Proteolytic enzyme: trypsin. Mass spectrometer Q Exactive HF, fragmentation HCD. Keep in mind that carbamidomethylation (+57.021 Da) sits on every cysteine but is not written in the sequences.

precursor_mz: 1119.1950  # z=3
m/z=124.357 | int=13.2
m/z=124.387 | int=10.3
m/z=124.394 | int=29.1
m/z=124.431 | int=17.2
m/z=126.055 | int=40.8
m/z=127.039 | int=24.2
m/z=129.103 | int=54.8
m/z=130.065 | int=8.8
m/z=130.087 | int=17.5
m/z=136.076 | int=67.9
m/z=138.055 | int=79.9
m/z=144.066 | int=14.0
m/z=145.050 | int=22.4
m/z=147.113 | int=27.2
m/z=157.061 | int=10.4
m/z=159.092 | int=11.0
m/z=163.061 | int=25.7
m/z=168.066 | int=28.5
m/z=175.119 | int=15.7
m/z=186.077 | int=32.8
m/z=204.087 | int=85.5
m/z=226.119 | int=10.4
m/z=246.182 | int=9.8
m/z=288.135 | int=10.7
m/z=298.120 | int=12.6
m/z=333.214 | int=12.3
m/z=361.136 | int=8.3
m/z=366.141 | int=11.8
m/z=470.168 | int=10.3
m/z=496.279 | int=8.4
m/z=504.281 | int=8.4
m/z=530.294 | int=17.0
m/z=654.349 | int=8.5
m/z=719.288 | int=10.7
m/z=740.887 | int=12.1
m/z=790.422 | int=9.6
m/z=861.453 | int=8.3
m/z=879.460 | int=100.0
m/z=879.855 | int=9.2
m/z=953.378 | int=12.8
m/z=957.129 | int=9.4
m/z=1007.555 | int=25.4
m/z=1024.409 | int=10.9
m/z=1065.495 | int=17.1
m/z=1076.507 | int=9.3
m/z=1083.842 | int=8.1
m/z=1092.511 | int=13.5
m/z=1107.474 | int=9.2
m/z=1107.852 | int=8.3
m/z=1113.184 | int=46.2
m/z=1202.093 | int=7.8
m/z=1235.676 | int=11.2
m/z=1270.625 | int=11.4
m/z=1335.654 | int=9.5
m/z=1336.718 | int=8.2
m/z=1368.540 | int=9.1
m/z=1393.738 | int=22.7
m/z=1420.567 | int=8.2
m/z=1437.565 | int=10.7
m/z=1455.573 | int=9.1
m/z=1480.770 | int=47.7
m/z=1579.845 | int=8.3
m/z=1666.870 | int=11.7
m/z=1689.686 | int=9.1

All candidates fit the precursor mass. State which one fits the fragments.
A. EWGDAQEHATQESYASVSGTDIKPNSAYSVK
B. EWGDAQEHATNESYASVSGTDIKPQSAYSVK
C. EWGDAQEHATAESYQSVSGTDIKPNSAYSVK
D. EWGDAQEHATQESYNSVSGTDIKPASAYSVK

B
The b and y ion matches total 9 for A, 23 for B, 9 for C and 10 for D.

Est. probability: 0.99
Marked peaks: 129.103 y1-H2O; 130.087 y1-NH3; 136.076 immonium Y; 147.113 y1; 159.092 immonium W; 226.119 internal-PQ; 246.182 y2; 288.135 a2; 298.120 b2-H2O; 333.214 y3; 361.136 internal-SGTD; 470.168 b4-H2O; 496.279 y4; 504.281 y9^2+; 654.349 y6; 719.288 b13-H2O^2+; 740.887 y14^2+; 790.422 y15^2+; 861.453 y8-H2O; 879.460 y8; 879.855 b16-H2O^2+; 953.378 b8; 1007.555 y9; 1024.409 b9; 1113.184 prec-H2O^3+; 1202.093 y23^2+; 1235.676 y11; 1270.625 y24^2+; 1336.718 y12; 1368.540 b12; 1393.738 y13; 1437.565 b13-H2O; 1455.573 b13; 1480.770 y14; 1579.845 y15; 1666.870 y16; 1689.686 b15